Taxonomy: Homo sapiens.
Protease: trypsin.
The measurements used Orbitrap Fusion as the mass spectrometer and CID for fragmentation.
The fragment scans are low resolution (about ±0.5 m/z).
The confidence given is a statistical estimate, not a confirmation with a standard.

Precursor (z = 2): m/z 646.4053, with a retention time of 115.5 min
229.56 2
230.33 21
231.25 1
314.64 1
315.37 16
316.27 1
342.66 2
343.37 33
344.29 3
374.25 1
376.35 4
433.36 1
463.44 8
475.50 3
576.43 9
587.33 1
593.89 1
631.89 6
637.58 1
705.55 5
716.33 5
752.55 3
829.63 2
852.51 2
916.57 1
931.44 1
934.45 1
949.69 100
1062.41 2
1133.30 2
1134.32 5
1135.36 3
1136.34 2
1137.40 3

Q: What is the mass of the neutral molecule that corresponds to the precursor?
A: 1290.796 Da, where the mass equals 2 times (m/z − 1.00728).

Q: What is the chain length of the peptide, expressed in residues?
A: Peptide length = 7 residues.

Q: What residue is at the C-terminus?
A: That is lysine (K).

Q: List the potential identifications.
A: (+229.16)-IPFEISK(+229.16)
Confidence: 0.99

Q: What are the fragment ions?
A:
mz,ion
376.35,y1 +K(+229.16)
463.44,y2 +S
576.43,y3 +I
705.55,y4 +E
852.51,y5 +F
949.69,y6 +P
475.50,y6^2
343.37,b1 +(+229.16)-I
829.63,b5
916.57,b6 +S
315.37,a1

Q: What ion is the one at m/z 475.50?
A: The ion y6^2 accounts for m/z 475.50: the last 6 residues (PFEISK), charge 2+.

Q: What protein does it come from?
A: Beta-mannosidase (MANBA, O00462), residues 86 to 92.

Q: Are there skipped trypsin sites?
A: None.

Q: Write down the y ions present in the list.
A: y1, y2, y3, y4, y5 and y6.